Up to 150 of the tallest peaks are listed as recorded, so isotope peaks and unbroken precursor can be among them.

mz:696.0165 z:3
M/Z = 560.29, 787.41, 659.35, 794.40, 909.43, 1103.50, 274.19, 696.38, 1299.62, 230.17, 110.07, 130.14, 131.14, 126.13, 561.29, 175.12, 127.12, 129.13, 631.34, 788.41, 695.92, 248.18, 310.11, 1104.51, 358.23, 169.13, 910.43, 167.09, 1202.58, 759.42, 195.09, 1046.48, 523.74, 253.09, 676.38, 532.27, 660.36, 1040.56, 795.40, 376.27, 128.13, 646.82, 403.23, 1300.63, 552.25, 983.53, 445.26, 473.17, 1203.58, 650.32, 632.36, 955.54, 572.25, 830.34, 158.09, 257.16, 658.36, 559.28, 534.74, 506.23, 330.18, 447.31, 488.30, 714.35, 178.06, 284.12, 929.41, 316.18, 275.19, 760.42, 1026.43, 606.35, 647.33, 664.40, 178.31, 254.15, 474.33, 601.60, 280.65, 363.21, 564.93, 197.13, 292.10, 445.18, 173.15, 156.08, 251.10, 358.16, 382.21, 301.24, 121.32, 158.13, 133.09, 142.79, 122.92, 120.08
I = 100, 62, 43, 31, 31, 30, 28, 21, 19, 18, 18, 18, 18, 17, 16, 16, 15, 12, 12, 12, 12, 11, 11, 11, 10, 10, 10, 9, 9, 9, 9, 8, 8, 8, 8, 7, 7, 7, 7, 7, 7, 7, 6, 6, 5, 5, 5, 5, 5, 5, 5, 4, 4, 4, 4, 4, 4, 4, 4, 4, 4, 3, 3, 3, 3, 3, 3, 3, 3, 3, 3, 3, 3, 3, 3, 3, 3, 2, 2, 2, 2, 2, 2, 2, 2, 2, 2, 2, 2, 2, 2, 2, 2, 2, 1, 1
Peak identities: 175.12 -> y1 +R, 274.19 -> y2 +V, 403.23 -> y3 +E, 532.27 -> y4 +E, 631.34 -> y5 +V, 794.40 -> y6 +Y, 909.43 -> y7 +D, 1046.48 -> y8 +H, 523.74 -> y8(2+), 1103.50 -> y9 +G, 552.25 -> y9(2+), 1202.58 -> y10 +V, 1299.62 -> y11 +P, 650.32 -> y11(2+), 714.35 -> y12(2+) +Q, 358.23 -> b1 +[TMT6plex]-Q, 445.26 -> b2 +S, 560.29 -> b3 +D, 659.35 -> b4 +V, 787.41 -> b5 +Q, 983.53 -> b7 +PV, 1040.56 -> b8 +G, 646.82 -> b10(2+) +HD, 158.09 -> y1-NH3, 257.16 -> y2-NH3, 759.42 -> a5, 955.54 -> a7, 167.09 -> int(GH-CO), 169.13 -> int(PV-CO), 195.09 -> int(GH), 197.13 -> int(PV), 253.09 -> int(HD), 254.15 -> int(PVG), 310.11 -> int(GHD), 473.17 -> int(GHDY), 506.23 -> int(PVGHD), 110.07 -> imm(H), 230.17 -> intact tag, 126.13 -> reporter, 127.12 -> reporter, 128.13 -> reporter, 129.13 -> reporter, 130.14 -> reporter, 131.14 -> reporter, 275.19 -> y2 iso1, 561.29 -> b3 iso1, 647.33 -> b10(2+) iso1, 660.36 -> b4 iso1, 760.42 -> a5 iso1, 788.41 -> b5 iso1, 795.40 -> y6 iso1, 910.43 -> y7 iso1, 1104.51 -> y9 iso1, 1203.58 -> y10 iso1, 1300.63 -> y11 iso1
Interpretation: [TMT6plex]-QSDVQPVGHDYVEEVR 99%
Elemental formula: C87[13C]4H141N24[15N]O31 | Monoisotopic mass: 2085.0330 Da | Precursor mass error: -2.5 ppm | Backbone bonds with an ion: 15 of 15 | Measured neutral mass: 2085.028 Da | Order taken from the database: none

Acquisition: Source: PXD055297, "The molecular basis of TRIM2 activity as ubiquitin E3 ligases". Organisms in this study: Homo sapiens and Mus musculus. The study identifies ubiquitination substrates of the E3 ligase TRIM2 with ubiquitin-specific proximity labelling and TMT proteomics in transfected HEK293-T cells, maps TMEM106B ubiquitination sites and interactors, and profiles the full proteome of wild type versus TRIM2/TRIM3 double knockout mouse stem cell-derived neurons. Lysis, reduction/alkylation, SP3 trypsin digestion, TMT isobaric labelling, pooling, offline high pH reversed-phase fractionation; nanoLC C18 with DDA on Orbitrap Fusion Lumos, positive mode. Recorded for this sample: method: TMT isobaric labelling, high pH reversed-phase fractionation, nanoLC-MS/MS DDA; fraction: fraction 3. Proteolysis was carried out with trypsin. Fragmented using HCD.